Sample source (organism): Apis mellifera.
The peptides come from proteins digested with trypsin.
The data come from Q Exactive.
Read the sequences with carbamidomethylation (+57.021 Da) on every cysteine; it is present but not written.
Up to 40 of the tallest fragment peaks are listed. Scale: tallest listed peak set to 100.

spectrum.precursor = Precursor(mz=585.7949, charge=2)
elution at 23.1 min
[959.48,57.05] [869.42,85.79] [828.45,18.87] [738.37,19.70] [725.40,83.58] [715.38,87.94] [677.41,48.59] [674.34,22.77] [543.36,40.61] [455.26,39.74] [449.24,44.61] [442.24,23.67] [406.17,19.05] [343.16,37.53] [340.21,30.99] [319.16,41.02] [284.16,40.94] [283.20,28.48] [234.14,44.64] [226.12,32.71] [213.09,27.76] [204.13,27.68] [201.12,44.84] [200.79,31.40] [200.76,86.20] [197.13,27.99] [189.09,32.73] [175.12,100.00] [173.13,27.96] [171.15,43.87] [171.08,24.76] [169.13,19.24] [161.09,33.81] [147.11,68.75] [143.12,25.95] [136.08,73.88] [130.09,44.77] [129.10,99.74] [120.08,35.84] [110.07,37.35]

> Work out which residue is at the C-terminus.
Lysine (K).

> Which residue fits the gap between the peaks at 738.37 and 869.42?
gap=131.05; residue=methionine (M); residue mass=131.04

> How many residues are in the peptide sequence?
Its length is 10 residues.

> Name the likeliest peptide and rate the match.
TSLMNQYVSK [high, 99%]

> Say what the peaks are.
147.11: y1, 234.14: y2, 738.37: y6, 869.42: y7, 189.09: b2, 129.10: y1-H2O, 130.09: y1-NH3, 171.08: b2-H2O, 284.16: b3-H2O, 161.09: a2, 406.17: int(NQY), 136.08: immonium Y